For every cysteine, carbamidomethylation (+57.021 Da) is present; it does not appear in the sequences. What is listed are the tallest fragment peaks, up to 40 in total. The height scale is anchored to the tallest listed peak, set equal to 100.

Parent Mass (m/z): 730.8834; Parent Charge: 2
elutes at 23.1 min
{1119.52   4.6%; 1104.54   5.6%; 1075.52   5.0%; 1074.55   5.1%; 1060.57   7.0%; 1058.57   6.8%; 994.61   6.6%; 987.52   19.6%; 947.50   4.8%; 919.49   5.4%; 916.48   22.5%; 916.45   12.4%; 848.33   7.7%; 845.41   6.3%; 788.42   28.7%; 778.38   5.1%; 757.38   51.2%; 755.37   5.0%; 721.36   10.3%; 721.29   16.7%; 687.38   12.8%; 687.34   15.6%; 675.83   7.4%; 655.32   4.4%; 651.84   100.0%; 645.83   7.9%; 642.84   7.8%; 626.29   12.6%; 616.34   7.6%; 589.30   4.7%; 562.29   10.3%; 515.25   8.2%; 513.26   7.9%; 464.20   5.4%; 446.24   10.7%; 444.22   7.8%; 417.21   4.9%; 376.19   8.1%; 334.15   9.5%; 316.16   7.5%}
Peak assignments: y6 (616.34); y13-H2O++ (642.84); y13++ (651.84); b7-H2O (655.32); y7 (687.38); y8 (788.42); b9 (845.41); b10 (916.45); y9 (916.48); y10 (987.52)
Rank 1: GTPFAAQTAAAN[Deamidated]AIR - strong, 90%
Modified residues: deamidation on N12; Formula: C63H101N19O21; Bonds covered: 7 of 14; Measured neutral mass: 1459.752 Da

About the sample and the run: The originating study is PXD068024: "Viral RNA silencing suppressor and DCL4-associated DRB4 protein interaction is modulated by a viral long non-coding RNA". Sample: Nicotiana benthamiana. Conditions of this sample: material: leaf; treatment: TurboID-EYFP-p14 (bait); extract: streptavidin enrichment of biotinylated proteins; dose: 200 µM biotin; time: 40 h post-infiltration plus 6 h biotin; method: timsTOF Pro 2, DDA. For digestion, trypsin was used.